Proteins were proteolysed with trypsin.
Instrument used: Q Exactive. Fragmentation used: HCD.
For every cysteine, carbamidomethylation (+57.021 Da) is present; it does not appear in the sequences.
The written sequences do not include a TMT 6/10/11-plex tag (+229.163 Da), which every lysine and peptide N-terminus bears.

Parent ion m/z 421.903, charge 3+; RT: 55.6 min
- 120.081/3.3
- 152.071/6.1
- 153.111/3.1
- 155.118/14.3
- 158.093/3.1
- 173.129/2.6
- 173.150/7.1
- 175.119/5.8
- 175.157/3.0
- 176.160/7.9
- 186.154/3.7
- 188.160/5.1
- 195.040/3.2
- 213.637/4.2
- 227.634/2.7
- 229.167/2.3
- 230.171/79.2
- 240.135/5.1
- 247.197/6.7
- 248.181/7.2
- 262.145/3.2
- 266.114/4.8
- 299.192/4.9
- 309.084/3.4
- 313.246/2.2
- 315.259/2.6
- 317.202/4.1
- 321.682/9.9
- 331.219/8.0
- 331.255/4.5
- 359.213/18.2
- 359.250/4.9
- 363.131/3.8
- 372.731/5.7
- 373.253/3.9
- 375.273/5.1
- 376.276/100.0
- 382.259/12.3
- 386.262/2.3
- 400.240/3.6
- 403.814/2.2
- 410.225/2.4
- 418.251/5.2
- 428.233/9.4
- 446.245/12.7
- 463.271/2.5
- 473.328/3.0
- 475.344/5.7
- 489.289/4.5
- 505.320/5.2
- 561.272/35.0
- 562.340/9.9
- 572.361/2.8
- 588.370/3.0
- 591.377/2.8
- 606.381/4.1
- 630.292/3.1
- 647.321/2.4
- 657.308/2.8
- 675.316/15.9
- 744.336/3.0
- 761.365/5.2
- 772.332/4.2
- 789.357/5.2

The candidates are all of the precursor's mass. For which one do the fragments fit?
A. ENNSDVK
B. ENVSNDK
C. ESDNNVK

Chosen: C (ESDNNVK).

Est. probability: 99%
Labelled peaks:
376.276  y(1)
230.171  intact tag
561.272  b(3)
359.213  b(1)
675.316  b(4)
446.245  b(2)
428.233  b(2)-H2O
331.219  a(1)
475.344  y(2)
418.251  a(2)
761.365  a(5)
789.357  b(5)
359.250  y(1)-NH3
772.332  b(5)-NH3
572.361  y(3)-NH3
657.308  b(4)-H2O
647.321  a(4)